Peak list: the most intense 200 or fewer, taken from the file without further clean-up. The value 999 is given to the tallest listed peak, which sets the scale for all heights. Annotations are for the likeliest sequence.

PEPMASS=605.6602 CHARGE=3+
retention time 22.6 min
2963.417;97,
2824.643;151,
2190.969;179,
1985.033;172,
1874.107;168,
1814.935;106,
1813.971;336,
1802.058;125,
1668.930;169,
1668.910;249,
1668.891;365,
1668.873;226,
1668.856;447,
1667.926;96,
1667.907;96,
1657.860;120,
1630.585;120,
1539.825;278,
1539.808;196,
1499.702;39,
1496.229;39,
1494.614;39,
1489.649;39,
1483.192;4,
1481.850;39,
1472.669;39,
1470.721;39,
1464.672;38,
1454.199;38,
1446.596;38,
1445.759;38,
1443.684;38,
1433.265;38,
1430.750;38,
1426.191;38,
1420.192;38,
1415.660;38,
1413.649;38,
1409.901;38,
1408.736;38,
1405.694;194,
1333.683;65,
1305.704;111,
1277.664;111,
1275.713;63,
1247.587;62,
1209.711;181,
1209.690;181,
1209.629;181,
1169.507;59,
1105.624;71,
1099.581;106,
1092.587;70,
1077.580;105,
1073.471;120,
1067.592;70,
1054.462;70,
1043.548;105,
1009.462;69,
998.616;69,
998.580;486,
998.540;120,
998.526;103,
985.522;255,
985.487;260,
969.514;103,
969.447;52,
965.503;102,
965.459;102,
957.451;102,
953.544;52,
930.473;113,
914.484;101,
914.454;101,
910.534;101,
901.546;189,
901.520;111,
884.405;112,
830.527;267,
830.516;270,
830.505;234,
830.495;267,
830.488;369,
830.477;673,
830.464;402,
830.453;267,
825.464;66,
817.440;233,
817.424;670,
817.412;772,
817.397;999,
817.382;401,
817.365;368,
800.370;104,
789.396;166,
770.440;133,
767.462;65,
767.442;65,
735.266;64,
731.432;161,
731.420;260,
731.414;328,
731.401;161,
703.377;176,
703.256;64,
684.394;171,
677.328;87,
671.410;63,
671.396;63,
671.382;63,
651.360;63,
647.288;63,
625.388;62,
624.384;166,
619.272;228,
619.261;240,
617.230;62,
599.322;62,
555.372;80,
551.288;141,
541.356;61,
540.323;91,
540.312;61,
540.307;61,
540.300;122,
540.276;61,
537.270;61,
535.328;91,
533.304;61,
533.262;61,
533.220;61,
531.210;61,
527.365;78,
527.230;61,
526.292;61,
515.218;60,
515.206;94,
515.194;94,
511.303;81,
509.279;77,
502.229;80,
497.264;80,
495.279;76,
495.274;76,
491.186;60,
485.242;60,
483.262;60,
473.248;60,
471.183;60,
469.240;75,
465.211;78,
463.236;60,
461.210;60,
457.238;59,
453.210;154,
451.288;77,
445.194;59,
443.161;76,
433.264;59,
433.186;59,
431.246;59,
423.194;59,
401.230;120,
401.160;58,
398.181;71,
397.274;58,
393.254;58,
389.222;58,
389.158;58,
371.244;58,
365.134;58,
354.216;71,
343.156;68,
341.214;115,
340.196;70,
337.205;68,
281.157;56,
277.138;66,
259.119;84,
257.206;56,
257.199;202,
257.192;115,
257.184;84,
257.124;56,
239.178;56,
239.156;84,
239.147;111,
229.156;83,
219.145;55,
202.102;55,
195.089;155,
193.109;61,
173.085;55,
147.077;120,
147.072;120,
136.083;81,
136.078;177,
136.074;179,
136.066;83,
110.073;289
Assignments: 110.073: immonium H; 136.074: immonium Y; 147.077: y2; 511.303: PAVSR internal; 540.300: b5; 624.384: PAVSRI internal; 625.388: PAVSRI internal M+1; 703.377: b6; 731.401: y7; 770.440: b14++; 789.396: a7; 800.370: b7-NH3; 817.397: b7; 830.477: y8; 901.520: y9; 914.454: b8; 985.487: b9; 998.580: y10; 1275.713: y12; 1405.694: y13-NH3; 1539.825: b14; 1668.891: b15
Likeliest peptide: VVHGFYNPAVSRIVEAG
Match probability: 99%
Lower-ranked matches: none close
Mods: none | Molecular formula: C83H127N23O23 | Calculated mass: 1813.9475 Da | Error: +6.2 ppm | Matched intensity: 21% | Bond coverage: 8 of 16 | Species: Homo sapiens | Observed mass: 1813.959 Da | Residues whose order the peaks leave open: V1-F5, S11-V14, A16-G17

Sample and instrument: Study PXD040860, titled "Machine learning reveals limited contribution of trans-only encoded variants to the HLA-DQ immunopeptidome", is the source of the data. Sample source (organism): Homo sapiens. Recorded for this sample: run type: fraction series; strain: IHW09075; material: HLA-homozygous B lymphoblastoid cells; medium: RPMI with 15% fetal bovine serum and sodium pyruvate; extract: HLA-DQ-bound peptides (SPVL3 antibody affinity eluate); fraction: RP-HPLC fraction 23. Sample preparation did not include digestion with a protease. Source instrument: TripleTOF 5600.